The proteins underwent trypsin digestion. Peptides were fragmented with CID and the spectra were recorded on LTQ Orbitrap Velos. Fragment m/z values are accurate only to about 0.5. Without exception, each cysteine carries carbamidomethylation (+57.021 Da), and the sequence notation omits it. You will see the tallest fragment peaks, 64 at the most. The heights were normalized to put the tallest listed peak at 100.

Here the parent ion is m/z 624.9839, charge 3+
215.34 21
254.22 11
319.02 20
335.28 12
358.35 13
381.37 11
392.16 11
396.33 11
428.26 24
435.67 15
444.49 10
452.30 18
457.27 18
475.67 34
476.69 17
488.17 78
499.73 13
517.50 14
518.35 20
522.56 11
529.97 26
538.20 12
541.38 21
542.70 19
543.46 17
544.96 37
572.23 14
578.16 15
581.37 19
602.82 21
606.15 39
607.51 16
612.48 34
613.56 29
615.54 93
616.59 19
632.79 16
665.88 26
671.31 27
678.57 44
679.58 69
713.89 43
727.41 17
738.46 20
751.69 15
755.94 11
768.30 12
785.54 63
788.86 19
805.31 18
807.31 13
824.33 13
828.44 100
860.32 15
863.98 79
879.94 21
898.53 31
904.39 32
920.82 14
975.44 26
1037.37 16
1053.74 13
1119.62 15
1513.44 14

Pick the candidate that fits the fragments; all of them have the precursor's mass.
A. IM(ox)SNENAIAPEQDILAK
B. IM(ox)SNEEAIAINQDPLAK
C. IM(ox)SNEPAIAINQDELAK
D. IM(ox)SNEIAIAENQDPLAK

B
Matches among the b and y ions: 4 for A, 10 for B, 2 for C and 7 for D.

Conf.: 99%
Marked peaks: b7++ at 396.33, y4 at 428.26, b9++ at 488.17, b10++ at 544.96, y12-H2O++ at 632.79, b12++ at 665.88, y6 at 671.31, y7 at 785.54, y15++ at 807.31, b15++ at 828.44, b16++ at 863.98, y8 at 898.53, b8 at 904.39, b9 at 975.44